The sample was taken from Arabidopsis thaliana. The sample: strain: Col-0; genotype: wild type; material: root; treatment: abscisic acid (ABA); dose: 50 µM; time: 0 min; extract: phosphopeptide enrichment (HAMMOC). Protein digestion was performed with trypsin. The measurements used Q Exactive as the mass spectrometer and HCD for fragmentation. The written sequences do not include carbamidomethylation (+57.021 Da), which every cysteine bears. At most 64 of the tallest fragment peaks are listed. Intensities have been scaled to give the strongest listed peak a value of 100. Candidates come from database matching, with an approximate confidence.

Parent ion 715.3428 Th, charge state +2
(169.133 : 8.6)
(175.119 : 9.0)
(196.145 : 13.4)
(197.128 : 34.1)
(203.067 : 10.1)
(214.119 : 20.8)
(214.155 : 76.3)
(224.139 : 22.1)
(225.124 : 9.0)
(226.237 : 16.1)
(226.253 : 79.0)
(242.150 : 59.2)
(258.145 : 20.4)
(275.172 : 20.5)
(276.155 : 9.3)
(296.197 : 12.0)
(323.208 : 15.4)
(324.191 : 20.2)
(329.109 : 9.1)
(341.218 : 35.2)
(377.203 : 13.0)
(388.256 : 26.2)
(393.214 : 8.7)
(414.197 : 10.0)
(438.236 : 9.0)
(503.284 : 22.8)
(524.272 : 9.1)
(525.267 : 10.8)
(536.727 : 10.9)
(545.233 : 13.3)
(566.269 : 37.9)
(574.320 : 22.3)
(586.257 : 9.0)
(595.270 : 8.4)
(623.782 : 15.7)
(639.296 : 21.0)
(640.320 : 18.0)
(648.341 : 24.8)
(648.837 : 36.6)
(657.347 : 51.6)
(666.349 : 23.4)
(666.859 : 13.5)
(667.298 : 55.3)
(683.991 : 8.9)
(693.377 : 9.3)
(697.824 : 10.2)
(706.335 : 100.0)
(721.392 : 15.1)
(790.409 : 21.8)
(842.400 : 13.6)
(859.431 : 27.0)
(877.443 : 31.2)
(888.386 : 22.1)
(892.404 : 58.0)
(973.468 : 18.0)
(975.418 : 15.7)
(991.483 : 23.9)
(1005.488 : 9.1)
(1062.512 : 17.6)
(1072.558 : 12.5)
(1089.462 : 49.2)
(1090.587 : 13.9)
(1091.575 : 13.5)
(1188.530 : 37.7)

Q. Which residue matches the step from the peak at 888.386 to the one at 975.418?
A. A difference of 87.032 is observed; it matches serine (S), residue mass 87.032.

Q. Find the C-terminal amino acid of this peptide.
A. K = lysine.

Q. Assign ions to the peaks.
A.
214.119 VN internal
214.155 a2
224.139 b2-H2O
225.124 b2-NH3
242.150 b2
258.145 y2-NH3
275.172 y2
323.208 b3-H2O
324.191 b3-NH3
341.218 b3
388.256 y3
438.236 b4-NH3
503.284 y4
525.267 b5-NH3
545.233 y9^2
574.320 y5
586.257 y10-NH3^2
666.349 p-H3PO4^2
706.335 p-H2O^2
721.392 y6
790.409 y7-H3PO4
877.443 y8-H3PO4
888.386 y7
975.418 y8
991.483 y9-H3PO4
1089.462 y9
1188.530 y10

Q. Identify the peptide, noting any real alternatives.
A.
* QLVNSS(ph)FADLQK [0.99]

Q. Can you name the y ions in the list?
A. y2, y3, y4, y5, y6, y7, y8, y9 and y10.